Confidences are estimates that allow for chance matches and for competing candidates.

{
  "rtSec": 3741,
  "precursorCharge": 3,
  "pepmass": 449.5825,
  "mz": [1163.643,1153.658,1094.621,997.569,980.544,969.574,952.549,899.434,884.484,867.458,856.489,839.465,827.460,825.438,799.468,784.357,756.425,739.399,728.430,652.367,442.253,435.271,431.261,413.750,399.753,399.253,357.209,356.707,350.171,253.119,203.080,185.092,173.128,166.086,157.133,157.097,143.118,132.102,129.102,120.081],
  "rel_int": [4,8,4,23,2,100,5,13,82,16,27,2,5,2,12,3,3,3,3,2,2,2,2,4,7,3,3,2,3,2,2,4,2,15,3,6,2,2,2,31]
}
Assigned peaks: y(1) at 166.086; y(2) at 253.119; y(3) at 350.171; b(6) at 756.425; b(7) at 827.460; b(8) at 884.484; b(9) at 997.569; b(10) at 1094.621; b(5)-NH3 at 652.367; b(6)-NH3 at 739.399; b(8)-NH3 at 867.458; b(9)-NH3 at 980.544; b(11)-H2O at 1163.643; a(6) at 728.430; a(7) at 799.468; a(8) at 856.489; a(9) at 969.574; int(PS-CO) at 157.097; int(PS) at 185.092; F immonium at 120.081
Peptide: RRWLGSAGLPSF (firm)
Modifications: none | Monoisotopic mass: 1345.7255 Da | Mass error: +0.1 ppm | Backbone bonds with an ion: 6 of 11 | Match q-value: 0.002 | Taxon: Homo sapiens | Precursor neutral mass: 1345.726 Da | Order not fixed by the main ion series: R1-S6

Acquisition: Sample: Homo sapiens. Experimental condition: material: lung tumor tissue; clinical group: non-small cell lung carcinoma; extract: MHC class I immunoprecipitation (W6/32), eluted peptides. Protease: none. MS instrument: orbitrap.